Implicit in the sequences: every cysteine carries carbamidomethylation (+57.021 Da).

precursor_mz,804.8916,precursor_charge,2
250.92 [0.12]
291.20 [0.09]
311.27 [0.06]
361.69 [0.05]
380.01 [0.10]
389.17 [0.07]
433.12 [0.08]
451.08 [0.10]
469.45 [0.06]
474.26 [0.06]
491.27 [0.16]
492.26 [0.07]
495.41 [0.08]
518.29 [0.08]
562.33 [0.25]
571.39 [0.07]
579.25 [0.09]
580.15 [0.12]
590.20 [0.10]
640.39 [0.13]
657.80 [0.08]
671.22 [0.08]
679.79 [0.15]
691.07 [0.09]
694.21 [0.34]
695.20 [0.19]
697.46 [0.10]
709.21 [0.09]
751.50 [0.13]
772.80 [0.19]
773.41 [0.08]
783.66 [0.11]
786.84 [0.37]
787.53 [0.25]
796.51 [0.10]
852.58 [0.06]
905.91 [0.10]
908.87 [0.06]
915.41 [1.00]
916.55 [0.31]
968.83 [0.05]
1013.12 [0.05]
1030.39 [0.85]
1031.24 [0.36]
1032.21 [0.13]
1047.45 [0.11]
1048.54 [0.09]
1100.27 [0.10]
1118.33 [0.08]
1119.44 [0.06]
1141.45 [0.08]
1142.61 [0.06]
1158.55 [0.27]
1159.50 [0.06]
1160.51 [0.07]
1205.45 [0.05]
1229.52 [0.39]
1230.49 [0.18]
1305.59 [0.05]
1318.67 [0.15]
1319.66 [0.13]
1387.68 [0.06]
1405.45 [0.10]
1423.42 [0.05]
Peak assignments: 291.20 is y3 +SGK | 491.27 is y5 +SL | 562.33 is y6 +A | 915.41 is y9 +PE[+14.0157]I | 1030.39 is y10 +D | 1158.55 is y11 +Q | 580.15 is y11(2+) | 1229.52 is y12 +A | 679.79 is y13(2+) +E | 250.92 is b2 +SY | 380.01 is b3 +E | 451.08 is b4 +A | 579.25 is b5 +Q | 694.21 is b6 +D | 1047.45 is b9 +PE[+14.0157]I | 1118.33 is b10 +A | 1205.45 is b11 +S | 1318.67 is b12 +L | 1405.45 is b13 +S | 474.26 is y5-NH3 | 1141.45 is y11-NH3 | 433.12 is b4-H2O | 773.41 is b7-H2O | 1387.68 is b13-H2O | 492.26 is y5 iso1 | 695.20 is b6 iso1 | 916.55 is y9 iso1 | 1031.24 is y10 iso1 | 1048.54 is b9 iso1 | 1119.44 is b10 iso1 | 1142.61 is y11-NH3 iso1 | 1159.50 is y11 iso1 | 1230.49 is y12 iso1 | 1319.66 is b12 iso1
Candidate sequences:
- SYEAQDPE[+14.0157]IASLSGK (0.85)
PTMs: methylation on E8
Calculated mass: 1607.7679 Da
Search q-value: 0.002
Source protein: Protein C10 (C12orf57, Q99622)
Precursor neutral mass: 1607.769 Da

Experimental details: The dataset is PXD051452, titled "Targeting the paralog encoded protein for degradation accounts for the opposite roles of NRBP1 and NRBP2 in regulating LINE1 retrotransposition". Species: Homo sapiens. Experimental condition: strain: MCF-7; material: cells; extract: immunoprecipitate, in-gel trypsin digest. Peptides were generated by digestion with trypsin. MS2 resolution: low (0.5 m/z tolerance).